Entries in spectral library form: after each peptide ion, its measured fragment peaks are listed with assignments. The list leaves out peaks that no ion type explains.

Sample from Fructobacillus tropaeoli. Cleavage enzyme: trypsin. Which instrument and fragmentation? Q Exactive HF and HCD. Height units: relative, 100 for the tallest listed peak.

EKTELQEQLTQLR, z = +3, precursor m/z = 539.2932
74.061 / 5 "immonium T", 84.045 / 33 "immonium E-H2O"
84.081 / 7 "immonium K-NH3", 86.097 / 100 "immonium L/I"
101.071 / 21 "immonium Q", 102.055 / 13 "a1"
175.119 / 9 "y1", 240.134 / 8 "b2-H2O"
258.144 / 2 "b2", 271.176 / 2 "y2-NH3"
288.203 / 6 "y2", 416.260 / 7 "y3"
470.226 / 4 "b4-H2O", 517.309 / 23 "y4"
583.309 / 4 "b5-H2O", 630.397 / 15 "y5"
729.374 / 3 "b6"
Match confidence: near certain, 99%

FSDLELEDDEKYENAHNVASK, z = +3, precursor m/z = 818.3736
72.081 / 3 "immonium V", 84.081 / 8 "immonium K-NH3"
86.097 / 16 "immonium L/I", 102.055 / 3 "immonium E"
110.072 / 4 "immonium H", 120.081 / 100 "immonium F"
129.102 / 15 "y1-H2O", 130.086 / 3 "y1-NH3"
136.076 / 3 "immonium Y", 147.113 / 7 "y1"
201.123 / 10 "int(DL-CO)", 203.066 / 2 "int(SD)"
207.113 / 27 "a2", 215.139 / 4 "int(LE-CO)"
216.135 / 2 "y2-H2O", 217.098 / 4 "b2-H2O"
229.118 / 6 "int(DL)", 234.145 / 7 "y2"
235.107 / 13 "b2", 243.134 / 9 "int(LE)"
305.182 / 9 "y3", 316.150 / 4 "int(SDL)"
332.124 / 17 "b3-H2O", 350.134 / 33 "b3"
356.219 / 2 "int(LEL)", 358.161 / 7 "int(DLE)"
360.104 / 2 "int(EDD)", 372.185 / 1 "int(NVAS)"
404.250 / 4 "y4", 435.223 / 6 "a4"
445.193 / 5 "int(SDLE)", 463.218 / 4 "b4"
518.294 / 5 "y5", 592.260 / 3 "b5"
655.358 / 2 "y6"
Match confidence: near certain, 99%